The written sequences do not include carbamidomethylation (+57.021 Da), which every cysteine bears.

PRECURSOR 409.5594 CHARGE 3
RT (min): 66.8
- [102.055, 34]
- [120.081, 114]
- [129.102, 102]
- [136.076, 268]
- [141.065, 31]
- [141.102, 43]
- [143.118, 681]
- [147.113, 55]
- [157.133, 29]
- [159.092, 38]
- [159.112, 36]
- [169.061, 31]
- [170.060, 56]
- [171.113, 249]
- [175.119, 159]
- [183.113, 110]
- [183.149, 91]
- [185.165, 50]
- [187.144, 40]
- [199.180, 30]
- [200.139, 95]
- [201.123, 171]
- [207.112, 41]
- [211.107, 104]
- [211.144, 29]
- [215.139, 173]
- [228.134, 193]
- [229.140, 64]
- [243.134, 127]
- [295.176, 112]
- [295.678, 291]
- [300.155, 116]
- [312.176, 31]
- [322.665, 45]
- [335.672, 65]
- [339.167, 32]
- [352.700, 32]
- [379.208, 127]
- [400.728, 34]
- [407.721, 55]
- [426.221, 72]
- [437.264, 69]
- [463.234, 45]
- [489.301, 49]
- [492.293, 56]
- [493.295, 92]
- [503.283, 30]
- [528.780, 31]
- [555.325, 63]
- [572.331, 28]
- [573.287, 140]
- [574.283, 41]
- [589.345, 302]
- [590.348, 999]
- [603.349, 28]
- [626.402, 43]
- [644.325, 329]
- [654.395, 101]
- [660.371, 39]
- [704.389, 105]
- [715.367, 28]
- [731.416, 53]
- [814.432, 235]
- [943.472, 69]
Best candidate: AVLEGIAFNHR (confident, 99%)
Modified residues: none; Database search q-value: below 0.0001; Stretches of unproven order: A1-V2
Explained peaks:
ion	m/z
y1	175.119
y2	312.176
y3	426.221
y4	573.287
y5	644.325
y5^2	322.665
y6^2	379.208
y7	814.432
y7^2	407.721
y8	943.472
y9^2	528.780
b2	171.113
y8-H2O^2	463.234
a2	143.118
LEG internal	300.155
immonium E	102.055
immonium F	120.081

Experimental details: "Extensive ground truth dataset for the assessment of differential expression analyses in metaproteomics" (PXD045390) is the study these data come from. Digestion protease: trypsin. Fragmentation: HCD; instrument: Orbitrap Exploris 480.